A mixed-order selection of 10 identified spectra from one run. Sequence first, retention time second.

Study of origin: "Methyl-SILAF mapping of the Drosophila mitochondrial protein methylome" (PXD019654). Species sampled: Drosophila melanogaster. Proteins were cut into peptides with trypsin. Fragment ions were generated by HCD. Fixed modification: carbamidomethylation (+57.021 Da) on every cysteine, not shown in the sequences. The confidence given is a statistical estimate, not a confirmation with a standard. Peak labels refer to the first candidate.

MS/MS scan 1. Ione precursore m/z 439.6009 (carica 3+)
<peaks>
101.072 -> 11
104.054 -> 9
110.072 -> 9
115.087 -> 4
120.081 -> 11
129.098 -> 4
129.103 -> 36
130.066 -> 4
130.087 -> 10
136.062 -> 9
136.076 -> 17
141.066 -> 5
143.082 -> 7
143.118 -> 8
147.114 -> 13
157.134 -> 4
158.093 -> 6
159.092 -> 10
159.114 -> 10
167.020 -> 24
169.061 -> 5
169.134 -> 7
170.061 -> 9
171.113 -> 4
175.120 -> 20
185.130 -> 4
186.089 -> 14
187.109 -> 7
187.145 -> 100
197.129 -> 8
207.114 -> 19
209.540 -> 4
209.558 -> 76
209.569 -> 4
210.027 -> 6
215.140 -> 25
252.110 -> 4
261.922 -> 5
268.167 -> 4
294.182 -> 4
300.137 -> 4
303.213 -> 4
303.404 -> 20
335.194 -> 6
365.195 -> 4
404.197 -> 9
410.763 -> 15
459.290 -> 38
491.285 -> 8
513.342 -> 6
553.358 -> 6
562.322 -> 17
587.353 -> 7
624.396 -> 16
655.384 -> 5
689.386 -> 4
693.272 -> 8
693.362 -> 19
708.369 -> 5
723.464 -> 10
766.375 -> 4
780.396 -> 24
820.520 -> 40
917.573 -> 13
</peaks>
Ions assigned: 175.120 -> y1, 303.213 -> y2, 553.358 -> y4, 624.396 -> y5, 723.464 -> y6, 820.520 -> y7, 410.763 -> y7(2+), 917.573 -> y8, 459.290 -> y8(2+), 215.140 -> b2, 158.093 -> y1-NH3, 197.129 -> b2-H2O, 268.167 -> b3-H2O, 187.145 -> a2, 294.182 -> internal PPV, 110.072 -> H immonium
Putative peptide: TLANPPVAIHKR
Est. probability: 99%
tR = 59.5 min

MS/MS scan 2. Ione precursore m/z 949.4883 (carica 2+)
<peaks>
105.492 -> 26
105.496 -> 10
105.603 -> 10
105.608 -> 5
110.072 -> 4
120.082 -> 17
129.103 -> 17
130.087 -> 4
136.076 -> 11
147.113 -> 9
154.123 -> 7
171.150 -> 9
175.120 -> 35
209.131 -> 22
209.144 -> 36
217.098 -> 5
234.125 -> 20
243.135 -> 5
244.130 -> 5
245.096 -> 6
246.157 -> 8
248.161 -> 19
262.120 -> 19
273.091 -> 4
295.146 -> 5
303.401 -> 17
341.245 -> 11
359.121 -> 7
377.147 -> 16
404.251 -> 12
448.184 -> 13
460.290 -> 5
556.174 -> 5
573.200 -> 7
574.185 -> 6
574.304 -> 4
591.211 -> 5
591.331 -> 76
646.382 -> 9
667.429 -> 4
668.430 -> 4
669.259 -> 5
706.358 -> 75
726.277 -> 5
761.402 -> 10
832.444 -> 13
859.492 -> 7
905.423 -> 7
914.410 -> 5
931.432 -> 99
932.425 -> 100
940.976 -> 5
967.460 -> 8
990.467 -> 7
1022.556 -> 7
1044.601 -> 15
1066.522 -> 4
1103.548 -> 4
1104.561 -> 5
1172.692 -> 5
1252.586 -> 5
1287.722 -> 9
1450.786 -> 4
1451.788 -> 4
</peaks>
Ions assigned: 147.113 -> y1, 248.161 -> y2, 404.251 -> y4, 646.382 -> y6, 761.402 -> y7, 832.444 -> y8, 1044.601 -> y10, 1172.692 -> y11, 1287.722 -> y12, 1450.786 -> y13, 262.120 -> b2, 377.147 -> b3, 448.184 -> b4, 726.277 -> b6, 967.460 -> b8, 1066.522 -> b9, 1252.586 -> b11, 129.103 -> y1-H2O, 130.087 -> y1-NH3, 245.096 -> b2-NH3, 234.125 -> a2, 940.976 -> p-NH3(2+), 120.082 -> F immonium, 136.076 -> Y immonium, 1451.788 -> y13 isotope
Putative peptide: NFDAYDKLVADIEGVTK
Est. probability: 99%
tR = 137.6 min

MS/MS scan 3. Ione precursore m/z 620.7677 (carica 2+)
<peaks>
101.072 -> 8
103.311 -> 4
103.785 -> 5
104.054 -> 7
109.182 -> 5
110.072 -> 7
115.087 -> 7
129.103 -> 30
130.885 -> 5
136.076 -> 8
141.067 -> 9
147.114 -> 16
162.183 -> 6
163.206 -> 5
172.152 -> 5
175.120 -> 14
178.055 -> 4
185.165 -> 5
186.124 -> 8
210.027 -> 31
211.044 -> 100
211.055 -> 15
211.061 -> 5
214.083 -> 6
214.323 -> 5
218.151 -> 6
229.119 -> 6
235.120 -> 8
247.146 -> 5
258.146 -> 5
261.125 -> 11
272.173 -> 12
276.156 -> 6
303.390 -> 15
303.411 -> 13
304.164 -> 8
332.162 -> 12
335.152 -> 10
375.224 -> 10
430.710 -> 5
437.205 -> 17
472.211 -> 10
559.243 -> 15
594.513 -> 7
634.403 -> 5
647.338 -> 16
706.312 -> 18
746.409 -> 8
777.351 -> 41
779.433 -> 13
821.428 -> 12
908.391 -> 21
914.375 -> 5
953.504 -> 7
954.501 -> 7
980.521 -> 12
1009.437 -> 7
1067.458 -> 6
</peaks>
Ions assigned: 175.120 -> y1, 335.152 -> y2, 472.211 -> y3, 559.243 -> y4, 706.312 -> y5, 777.351 -> y6, 908.391 -> y7, 1009.437 -> y8, 214.083 -> b3-H2O, 104.054 -> M immonium, 110.072 -> H immonium
Putative peptide: SSGTMAFSHCR
Est. probability: 99%
tR = 54.7 min

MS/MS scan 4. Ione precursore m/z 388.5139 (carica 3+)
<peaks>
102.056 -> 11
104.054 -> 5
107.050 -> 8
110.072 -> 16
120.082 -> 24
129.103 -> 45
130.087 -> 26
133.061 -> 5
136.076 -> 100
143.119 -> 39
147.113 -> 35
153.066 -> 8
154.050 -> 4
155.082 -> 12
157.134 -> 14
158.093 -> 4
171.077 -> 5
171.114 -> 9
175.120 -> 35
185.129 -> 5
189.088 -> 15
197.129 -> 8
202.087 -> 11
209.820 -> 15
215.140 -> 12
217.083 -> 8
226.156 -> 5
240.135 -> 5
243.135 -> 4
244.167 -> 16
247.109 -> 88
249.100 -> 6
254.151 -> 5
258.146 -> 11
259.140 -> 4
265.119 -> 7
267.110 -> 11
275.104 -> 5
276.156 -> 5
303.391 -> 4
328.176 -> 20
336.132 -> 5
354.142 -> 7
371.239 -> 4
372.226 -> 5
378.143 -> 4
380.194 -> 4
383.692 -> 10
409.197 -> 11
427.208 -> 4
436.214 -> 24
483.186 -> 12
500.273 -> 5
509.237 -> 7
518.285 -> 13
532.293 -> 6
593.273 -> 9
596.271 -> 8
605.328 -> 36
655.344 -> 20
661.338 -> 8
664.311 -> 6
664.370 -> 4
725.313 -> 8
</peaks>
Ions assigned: 147.113 -> y1, 276.156 -> y2, 518.285 -> y4, 655.344 -> y5, 328.176 -> y5(2+), 436.214 -> y7(2+), 129.103 -> y1-H2O, 130.087 -> y1-NH3, 258.146 -> y2-H2O, 500.273 -> y4-H2O, 383.692 -> y6-H2O(2+), 427.208 -> y7-H2O(2+), 509.237 -> y8-NH3(2+), 275.104 -> b2-H2O, 102.056 -> a1, 265.119 -> a2, 336.132 -> internal SEH-H2O, 354.142 -> internal SEH, 380.194 -> internal HEL, 483.186 -> internal SEHE, 110.072 -> H immonium, 136.076 -> Y immonium
Putative peptide: EYSEHELEK
Est. probability: 99%
tR = 50.4 min

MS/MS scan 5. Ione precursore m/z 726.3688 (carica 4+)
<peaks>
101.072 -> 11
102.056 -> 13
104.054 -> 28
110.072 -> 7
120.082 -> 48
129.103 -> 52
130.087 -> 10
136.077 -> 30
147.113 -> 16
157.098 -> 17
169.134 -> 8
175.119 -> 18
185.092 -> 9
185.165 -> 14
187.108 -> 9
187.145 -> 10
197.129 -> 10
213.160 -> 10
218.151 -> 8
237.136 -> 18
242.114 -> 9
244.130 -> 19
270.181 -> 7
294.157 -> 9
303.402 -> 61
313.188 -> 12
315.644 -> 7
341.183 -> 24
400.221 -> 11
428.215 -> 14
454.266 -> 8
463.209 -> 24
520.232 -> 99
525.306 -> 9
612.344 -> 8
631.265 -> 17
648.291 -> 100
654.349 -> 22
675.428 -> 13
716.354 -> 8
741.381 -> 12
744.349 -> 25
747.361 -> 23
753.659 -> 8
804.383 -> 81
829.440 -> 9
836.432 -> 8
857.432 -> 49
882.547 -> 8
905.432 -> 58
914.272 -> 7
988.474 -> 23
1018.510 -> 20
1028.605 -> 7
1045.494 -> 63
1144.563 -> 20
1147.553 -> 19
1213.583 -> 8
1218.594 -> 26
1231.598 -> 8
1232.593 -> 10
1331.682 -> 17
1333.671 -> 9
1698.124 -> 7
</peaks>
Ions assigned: 175.119 -> y1, 463.209 -> y4, 520.232 -> y5, 648.291 -> y6, 747.361 -> y7, 804.383 -> y8, 905.432 -> y9, 1018.510 -> y10, 1147.553 -> y11, 1218.594 -> y12, 1331.682 -> y13, 836.432 -> y17(2+), 1333.671 -> y26(2+), 237.136 -> b2, 294.157 -> b3, 744.349 -> b6, 857.432 -> b7, 988.474 -> b8, 1045.494 -> b9, 1144.563 -> b10, 1231.598 -> b11, 631.265 -> y6-NH3, 1213.583 -> b11-H2O, 716.354 -> a6, 829.440 -> a7, 129.103 -> internal GV-CO, 157.098 -> internal GV, 185.092 -> internal SP, 185.165 -> internal VL-CO, 187.108 -> internal VS, 213.160 -> internal VL, 242.114 -> internal PSG, 244.130 -> internal GVS, 270.181 -> internal GVL, 341.183 -> internal GVSP, 454.266 -> internal PSGVL, 525.306 -> internal PSGVLA, 101.072 -> Q immonium, 102.056 -> E immonium, 104.054 -> M immonium, 110.072 -> H immonium, 136.077 -> Y immonium, 1232.593 -> b11 isotope
Putative peptide: VHGWTYLMGVSPSGVLAELTGVQGGCAR
Est. probability: 99%
tR = 142.0 min

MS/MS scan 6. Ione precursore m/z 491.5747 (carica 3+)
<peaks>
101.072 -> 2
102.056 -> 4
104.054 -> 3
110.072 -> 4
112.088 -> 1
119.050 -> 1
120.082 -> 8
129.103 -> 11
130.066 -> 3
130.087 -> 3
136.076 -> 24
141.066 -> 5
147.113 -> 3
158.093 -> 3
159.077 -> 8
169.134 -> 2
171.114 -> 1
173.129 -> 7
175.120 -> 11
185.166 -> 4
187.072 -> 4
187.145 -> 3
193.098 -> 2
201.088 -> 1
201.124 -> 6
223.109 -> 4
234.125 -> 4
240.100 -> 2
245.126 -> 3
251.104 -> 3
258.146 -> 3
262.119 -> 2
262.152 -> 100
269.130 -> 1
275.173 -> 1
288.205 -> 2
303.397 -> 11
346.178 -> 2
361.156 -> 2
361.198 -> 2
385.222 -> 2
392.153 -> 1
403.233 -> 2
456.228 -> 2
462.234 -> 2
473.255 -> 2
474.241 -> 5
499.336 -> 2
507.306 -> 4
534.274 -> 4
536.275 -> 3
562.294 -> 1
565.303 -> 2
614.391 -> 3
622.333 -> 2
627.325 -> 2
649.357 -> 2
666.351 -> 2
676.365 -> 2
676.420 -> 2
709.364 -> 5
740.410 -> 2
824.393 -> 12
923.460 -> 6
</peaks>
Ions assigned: 175.120 -> y1, 507.306 -> y4, 622.333 -> y5, 709.364 -> y6, 824.393 -> y7, 923.460 -> y8, 462.234 -> y8(2+), 562.294 -> y10(2+), 187.072 -> b2, 158.093 -> y1-NH3, 346.178 -> y6-H2O(2+), 159.077 -> a2, 102.056 -> E immonium, 112.088 -> R-NH3 immonium, 120.082 -> F immonium, 136.076 -> Y immonium
Putative peptide: GEYSLVDSDGFKR
Est. probability: 99%
tR = 84.2 min

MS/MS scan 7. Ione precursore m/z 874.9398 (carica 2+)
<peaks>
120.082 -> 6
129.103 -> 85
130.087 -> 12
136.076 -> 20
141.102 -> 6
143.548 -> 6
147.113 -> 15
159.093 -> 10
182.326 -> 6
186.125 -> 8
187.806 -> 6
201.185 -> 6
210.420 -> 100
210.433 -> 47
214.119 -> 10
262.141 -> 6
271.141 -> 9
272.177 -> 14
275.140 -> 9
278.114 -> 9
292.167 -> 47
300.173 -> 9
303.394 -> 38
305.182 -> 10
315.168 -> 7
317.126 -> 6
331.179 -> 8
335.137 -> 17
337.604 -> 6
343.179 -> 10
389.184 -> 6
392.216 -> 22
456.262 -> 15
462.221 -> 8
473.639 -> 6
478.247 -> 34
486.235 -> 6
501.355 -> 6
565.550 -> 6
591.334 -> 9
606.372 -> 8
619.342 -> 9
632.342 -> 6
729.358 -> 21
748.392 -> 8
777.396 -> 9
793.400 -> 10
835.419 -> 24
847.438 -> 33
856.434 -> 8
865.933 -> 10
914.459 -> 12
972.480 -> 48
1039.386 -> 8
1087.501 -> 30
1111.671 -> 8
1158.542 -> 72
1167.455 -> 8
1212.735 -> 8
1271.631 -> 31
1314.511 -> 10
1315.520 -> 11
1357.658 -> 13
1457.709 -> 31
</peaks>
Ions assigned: 147.113 -> y1, 305.182 -> y3, 392.216 -> y4, 619.342 -> y6, 748.392 -> y7, 835.419 -> y8, 972.480 -> y9, 1087.501 -> y10, 1158.542 -> y11, 1271.631 -> y12, 1457.709 -> y13, 729.358 -> y13(2+), 793.400 -> y14(2+), 292.167 -> b2, 478.247 -> b3, 591.334 -> b4, 777.396 -> b6, 914.459 -> b7, 1357.658 -> b11, 129.103 -> y1-H2O, 130.087 -> y1-NH3, 275.140 -> b2-NH3, 865.933 -> p-H2O(2+), 272.177 -> internal WI-CO, 300.173 -> internal WI, 315.168 -> internal NLS, 486.235 -> internal WIAD, 136.076 -> Y immonium, 159.093 -> W immonium
Putative peptide: YKWIADHSENLSGTK
Est. probability: 99%
Probably mixed in: YNGVFQECCQAEDK, charge 2, m/z 874.36; its peaks: 262.141 -> y2, 278.114 -> b2, 335.137 -> b3, 462.221 -> y4, 1039.386 -> y8, 1314.511 -> y10
tR = 75.3 min

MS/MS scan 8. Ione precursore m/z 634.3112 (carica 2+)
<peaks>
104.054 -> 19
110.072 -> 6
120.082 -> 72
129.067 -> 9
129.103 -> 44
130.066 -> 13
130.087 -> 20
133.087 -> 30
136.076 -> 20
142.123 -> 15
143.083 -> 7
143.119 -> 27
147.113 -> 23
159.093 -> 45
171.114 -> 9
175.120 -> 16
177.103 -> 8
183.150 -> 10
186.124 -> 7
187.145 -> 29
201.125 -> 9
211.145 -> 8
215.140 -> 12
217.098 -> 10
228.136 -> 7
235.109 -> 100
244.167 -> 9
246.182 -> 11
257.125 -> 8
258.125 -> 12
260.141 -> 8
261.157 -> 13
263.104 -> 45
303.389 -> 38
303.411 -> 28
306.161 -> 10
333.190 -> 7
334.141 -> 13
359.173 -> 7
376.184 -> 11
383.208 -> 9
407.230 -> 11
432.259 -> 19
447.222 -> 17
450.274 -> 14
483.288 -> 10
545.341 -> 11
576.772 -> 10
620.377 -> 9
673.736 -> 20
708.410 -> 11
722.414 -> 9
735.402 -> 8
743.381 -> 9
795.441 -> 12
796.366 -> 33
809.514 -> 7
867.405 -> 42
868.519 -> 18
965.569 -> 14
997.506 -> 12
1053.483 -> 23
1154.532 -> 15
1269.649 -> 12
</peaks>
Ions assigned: 147.113 -> y1, 261.157 -> y3, 376.184 -> y4, 447.222 -> y5, 796.366 -> y7, 867.405 -> y8, 1053.483 -> y9, 1154.532 -> y10, 215.140 -> b2, 129.103 -> y1-H2O, 130.087 -> y1-NH3, 186.124 -> y2-H2O, 383.208 -> b3-H2O, 187.145 -> a2, 359.173 -> internal TWA, 136.076 -> Y immonium, 159.093 -> W immonium
Putative peptide: ITWAYWADGGK
Est. probability: 99%
tR = 117.2 min

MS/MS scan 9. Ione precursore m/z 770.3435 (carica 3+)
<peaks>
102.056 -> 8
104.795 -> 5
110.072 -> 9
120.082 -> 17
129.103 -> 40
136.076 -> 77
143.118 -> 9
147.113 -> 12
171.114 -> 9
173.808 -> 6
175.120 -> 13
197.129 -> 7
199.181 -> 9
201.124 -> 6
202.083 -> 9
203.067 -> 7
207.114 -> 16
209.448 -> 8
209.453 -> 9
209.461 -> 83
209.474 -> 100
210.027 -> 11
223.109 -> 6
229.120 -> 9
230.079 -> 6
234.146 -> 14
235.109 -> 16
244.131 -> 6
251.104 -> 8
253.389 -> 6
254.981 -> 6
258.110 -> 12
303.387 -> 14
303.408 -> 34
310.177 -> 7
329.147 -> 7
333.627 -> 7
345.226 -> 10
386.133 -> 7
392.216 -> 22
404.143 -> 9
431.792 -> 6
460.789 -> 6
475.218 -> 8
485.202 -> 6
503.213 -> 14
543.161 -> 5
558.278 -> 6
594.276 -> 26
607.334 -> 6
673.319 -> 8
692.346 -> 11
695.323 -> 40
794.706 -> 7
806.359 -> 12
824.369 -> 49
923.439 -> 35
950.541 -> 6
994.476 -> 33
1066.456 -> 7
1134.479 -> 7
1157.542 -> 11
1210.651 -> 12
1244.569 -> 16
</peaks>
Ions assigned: 147.113 -> y1, 234.146 -> y2, 392.216 -> y4, 594.276 -> y6, 695.323 -> y7, 824.369 -> y8, 923.439 -> y9, 994.476 -> y10, 1157.542 -> y11, 1244.569 -> y12, 203.067 -> b2, 404.143 -> b4, 503.213 -> b5, 673.319 -> b7, 129.103 -> y1-H2O, 806.359 -> y8-H2O, 386.133 -> b4-H2O, 485.202 -> b5-H2O, 1134.479 -> b11-H2O, 475.218 -> a5, 102.056 -> E immonium, 136.076 -> Y immonium
Putative peptide: SDSNVGIDNYSYAVETSDGTSK
Est. probability: 99%
tR = 90.0 min

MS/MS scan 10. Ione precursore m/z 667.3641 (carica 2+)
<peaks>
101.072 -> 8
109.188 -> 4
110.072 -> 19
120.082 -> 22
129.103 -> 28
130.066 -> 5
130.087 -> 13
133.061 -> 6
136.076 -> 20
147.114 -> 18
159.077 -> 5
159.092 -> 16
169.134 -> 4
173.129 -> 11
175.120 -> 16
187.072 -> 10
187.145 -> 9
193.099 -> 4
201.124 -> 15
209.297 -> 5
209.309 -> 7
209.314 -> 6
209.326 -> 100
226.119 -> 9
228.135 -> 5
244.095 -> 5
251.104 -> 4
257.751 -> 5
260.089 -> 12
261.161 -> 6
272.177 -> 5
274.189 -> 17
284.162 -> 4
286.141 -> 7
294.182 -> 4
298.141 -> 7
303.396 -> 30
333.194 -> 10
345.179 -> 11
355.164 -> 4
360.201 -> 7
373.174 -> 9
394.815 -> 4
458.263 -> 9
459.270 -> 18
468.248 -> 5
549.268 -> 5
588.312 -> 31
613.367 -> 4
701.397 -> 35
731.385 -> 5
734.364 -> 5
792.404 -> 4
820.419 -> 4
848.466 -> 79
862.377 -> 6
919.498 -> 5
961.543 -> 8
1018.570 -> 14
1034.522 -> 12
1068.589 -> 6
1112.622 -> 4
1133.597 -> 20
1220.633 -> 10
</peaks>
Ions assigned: 175.120 -> y1, 360.201 -> y3, 459.270 -> y4, 588.312 -> y5, 701.397 -> y6, 848.466 -> y7, 961.543 -> y8, 1018.570 -> y9, 1133.597 -> y10, 1220.633 -> y11, 201.124 -> b2, 373.174 -> b4, 298.141 -> b3-H2O, 355.164 -> b4-H2O, 468.248 -> b5-H2O, 173.129 -> a2, 345.179 -> a4, 260.089 -> internal SDG, 286.141 -> internal DGL, 120.082 -> F immonium
Putative peptide: LSDGLFLEVANR
Est. probability: 99%
tR = 118.2 min